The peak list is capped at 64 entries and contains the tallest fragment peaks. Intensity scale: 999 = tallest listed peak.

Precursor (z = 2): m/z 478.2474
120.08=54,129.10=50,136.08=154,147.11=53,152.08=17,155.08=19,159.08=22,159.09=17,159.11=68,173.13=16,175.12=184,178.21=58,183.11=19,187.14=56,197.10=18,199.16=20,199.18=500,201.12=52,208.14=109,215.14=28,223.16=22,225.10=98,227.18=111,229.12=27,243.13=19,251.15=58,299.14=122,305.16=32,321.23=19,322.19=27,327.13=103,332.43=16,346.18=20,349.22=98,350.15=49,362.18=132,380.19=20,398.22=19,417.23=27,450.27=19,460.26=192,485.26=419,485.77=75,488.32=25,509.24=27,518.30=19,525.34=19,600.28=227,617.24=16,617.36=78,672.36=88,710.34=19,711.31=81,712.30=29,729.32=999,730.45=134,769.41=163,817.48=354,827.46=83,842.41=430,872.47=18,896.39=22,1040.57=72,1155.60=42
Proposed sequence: LLEDYFR
How sure: very high, 99%
Modified residues: none
Error: -0.9 ppm
Residues the ladder does not order: none
Assignments: 175.12 [y1] | 322.19 [y2] | 485.26 [y3] | 600.28 [y4] | 729.32 [y5] | 842.41 [y6] | 227.18 [b2] | 305.16 [y2-17] | 711.31 [y5-18] | 712.30 [y5-17] | 199.18 [a2] | 120.08 [immonium F] | 136.08 [immonium Y]

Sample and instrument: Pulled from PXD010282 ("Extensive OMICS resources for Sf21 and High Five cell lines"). Species listed for the study: Spodoptera frugiperda and Trichoplusia ni. Proteolytic enzyme: trypsin. Fragment m/z values are singly charged equivalents where a charge could be assigned, and as recorded otherwise.